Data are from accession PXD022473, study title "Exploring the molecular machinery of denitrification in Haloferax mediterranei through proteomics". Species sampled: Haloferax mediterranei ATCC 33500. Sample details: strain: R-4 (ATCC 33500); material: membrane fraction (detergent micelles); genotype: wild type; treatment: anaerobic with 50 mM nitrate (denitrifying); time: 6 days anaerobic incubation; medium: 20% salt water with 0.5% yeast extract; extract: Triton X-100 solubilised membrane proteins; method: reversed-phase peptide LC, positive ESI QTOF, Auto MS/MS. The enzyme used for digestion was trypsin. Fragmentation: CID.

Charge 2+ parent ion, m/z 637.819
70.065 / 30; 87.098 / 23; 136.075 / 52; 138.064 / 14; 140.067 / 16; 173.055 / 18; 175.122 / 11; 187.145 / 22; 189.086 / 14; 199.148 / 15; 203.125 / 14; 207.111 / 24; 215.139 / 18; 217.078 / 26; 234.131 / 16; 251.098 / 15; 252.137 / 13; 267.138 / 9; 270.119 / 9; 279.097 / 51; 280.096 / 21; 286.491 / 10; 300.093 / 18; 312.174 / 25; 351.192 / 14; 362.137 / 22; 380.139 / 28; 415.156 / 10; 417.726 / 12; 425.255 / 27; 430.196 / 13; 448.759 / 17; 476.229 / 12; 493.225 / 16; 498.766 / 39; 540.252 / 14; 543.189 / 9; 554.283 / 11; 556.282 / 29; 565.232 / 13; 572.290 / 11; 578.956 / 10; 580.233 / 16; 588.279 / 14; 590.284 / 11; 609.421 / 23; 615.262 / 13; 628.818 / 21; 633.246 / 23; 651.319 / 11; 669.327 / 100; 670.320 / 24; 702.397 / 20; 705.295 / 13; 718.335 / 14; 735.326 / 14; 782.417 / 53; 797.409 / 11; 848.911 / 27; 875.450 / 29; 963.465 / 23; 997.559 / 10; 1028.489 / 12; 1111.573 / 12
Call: YDTLLEDLHR (high, 99%)
Mods: none | Molecular formula: C56H87N15O19 | Theoretical neutral mass: 1273.6303 Da | Share of listed intensity explained: 42% | Backbone bonds with an ion: 8 of 9 | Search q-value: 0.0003 | Protein match: FAD-dependent oxidoreductase (fixC, I3R5U2)
Peaks accounted for:
| m/z | ion |
|---|---|
| 175.12 | y1 +R |
| 312.17 | y2 +H |
| 425.26 | y3 +L |
| 669.33 | y5 +ED |
| 782.42 | y6 +L |
| 498.77 | y8^2 +TL |
| 1111.57 | y9 +D |
| 556.28 | y9^2 |
| 279.10 | b2 +YD |
| 380.14 | b3 +T |
| 493.23 | b4 +L |
| 963.47 | b8 |
| 651.32 | y5-H2O |
| 362.14 | b3-H2O |
| 251.10 | a2 |
| 628.82 | parent-H2O^2 |
| 136.08 | Imm-Y |